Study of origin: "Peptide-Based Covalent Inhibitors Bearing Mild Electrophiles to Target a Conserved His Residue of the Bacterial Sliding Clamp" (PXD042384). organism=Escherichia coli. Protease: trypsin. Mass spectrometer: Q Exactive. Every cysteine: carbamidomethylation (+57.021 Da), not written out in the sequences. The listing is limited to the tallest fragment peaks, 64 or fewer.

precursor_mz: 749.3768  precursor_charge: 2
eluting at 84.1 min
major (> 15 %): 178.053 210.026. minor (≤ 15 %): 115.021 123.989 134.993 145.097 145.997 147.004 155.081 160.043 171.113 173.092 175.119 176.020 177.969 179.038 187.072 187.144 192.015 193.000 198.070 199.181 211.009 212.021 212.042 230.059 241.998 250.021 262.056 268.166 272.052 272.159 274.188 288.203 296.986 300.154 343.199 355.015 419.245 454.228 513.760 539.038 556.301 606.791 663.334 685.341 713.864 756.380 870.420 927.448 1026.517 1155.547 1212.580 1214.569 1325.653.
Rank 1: ATLGEVGNAEHMLR - 0.99
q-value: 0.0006
From protein: Large ribosomal subunit protein uL2 (rplB, P60424)
Residues: 190-203
Measured neutral mass: 1496.739 Da
Explained peaks:
a2	145.097
b2-H2O	155.081
b2	173.092
y1	175.119
b3-H2O	268.166
TLG internal	272.159
y2	288.203
LGE internal	300.154
b4	343.199
y3	419.245
b5-H2O	454.228
y9(2+)	513.760
y4	556.301
y11(2+)	606.791
y12(2+)	663.334
y5	685.341
y13(2+)	713.864
y6	756.380
y7	870.420
y8	927.448
y9	1026.517
y10	1155.547
y11	1212.580
y12	1325.653